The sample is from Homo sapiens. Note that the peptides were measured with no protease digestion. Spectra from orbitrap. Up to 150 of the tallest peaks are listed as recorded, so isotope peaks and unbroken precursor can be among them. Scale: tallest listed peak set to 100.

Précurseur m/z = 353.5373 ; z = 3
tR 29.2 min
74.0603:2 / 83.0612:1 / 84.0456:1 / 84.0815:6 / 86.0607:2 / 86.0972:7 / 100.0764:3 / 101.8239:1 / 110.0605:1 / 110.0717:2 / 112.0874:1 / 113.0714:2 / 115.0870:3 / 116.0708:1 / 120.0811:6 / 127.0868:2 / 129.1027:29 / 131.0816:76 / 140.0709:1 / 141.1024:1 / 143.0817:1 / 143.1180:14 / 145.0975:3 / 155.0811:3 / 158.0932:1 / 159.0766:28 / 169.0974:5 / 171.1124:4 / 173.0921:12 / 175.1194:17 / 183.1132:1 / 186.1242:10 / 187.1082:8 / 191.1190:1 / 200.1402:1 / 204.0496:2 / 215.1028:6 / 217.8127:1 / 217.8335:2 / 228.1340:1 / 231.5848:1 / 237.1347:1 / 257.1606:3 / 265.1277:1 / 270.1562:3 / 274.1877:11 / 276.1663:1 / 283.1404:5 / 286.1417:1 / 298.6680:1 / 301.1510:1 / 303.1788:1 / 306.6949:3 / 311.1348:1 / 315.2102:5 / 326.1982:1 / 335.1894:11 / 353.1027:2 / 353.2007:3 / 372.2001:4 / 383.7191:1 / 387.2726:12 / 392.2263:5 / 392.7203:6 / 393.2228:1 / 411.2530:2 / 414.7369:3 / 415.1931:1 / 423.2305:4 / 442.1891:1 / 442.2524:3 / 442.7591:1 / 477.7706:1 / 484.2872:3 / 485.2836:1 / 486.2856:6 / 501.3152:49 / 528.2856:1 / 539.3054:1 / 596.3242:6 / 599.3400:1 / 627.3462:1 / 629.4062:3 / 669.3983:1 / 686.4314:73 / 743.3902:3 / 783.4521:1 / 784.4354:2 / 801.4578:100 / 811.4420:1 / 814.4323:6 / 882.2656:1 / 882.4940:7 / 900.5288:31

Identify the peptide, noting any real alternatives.
SAVDGKNIVR, very high

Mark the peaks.
84.0815 imm. K-NH3, 86.0972 imm. L/I, 112.0874 imm. R-NH3, 131.0816 a(2), 143.1180 internal AV-CO, 158.0932 y(1)-NH3, 159.0766 b(2), 171.1124 internal AV, 175.1194 y(1), 186.1242 internal GK, 187.1082 internal VD-CO, 200.1402 internal NI-CO, 215.1028 internal VD, 228.1340 internal NI, 257.1606 y(2)-NH3, 274.1877 y(2), 286.1417 internal AVD, 301.1510 internal DGK, 306.6949 y(5)-NH3++, 315.2102 y(5)++, 387.2726 y(3), 392.2263 y(7)-H2O++, 392.7203 y(7)-NH3++, 393.2228 y(7)-NH3++ isotope, 415.1931 internal DGKN, 442.2524 y(8)-NH3++, 477.7706 y(9)-NH3++, 484.2872 y(4)-NH3, 486.2856 y(9)++, 501.3152 y(4), 629.4062 y(5), 669.3983 y(6)-NH3, 686.4314 y(6), 783.4521 y(7)-H2O, 784.4354 y(7)-NH3, 801.4578 y(7), 900.5288 y(8)